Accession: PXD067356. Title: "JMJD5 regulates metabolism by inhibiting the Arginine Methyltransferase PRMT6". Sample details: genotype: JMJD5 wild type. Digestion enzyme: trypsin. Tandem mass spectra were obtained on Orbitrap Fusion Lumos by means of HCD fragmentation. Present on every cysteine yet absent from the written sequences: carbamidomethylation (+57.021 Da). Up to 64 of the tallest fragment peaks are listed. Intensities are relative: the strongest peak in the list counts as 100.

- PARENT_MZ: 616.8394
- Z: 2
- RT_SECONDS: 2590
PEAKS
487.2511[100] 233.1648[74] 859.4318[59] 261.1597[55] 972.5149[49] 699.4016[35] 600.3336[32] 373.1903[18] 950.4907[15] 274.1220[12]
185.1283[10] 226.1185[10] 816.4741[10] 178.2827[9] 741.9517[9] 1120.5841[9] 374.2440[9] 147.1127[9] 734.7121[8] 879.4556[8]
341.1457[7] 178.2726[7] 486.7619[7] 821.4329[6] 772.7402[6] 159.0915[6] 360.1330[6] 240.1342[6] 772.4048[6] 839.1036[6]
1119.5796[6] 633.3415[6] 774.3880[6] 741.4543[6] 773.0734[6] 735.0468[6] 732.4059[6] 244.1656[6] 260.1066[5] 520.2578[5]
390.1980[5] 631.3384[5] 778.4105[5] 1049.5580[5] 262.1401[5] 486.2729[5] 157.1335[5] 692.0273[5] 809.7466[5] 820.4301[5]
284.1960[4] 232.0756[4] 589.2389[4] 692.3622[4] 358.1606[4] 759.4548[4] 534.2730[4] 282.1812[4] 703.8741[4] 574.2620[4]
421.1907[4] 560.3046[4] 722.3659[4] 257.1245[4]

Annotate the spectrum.
y1 +K at 147.1127 | y2 +D at 262.1401 | y3 +Q at 390.1980 | y4 +P at 487.2511 | y5 +L at 600.3336 | y6 +V at 699.4016 | y7 +C at 859.4318 | y8 +L at 972.5149 | y8++ at 486.7619 | y9 +F at 1119.5796 | b2 +LF at 261.1597 | b3 +L at 374.2440 | b4 +C at 534.2730 | b5 +V at 633.3415 | a2 at 233.1648 | internal PQ at 226.1185 | internal CV at 260.1066 | internal LC at 274.1220 | internal PQD at 341.1457 | internal LCV at 373.1903 | internal FLC at 421.1907 | internal LCVL at 486.2729 | internal FLCV at 520.2578

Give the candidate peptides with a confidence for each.
1. LFLCVLPQDK (99%)

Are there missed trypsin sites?
No.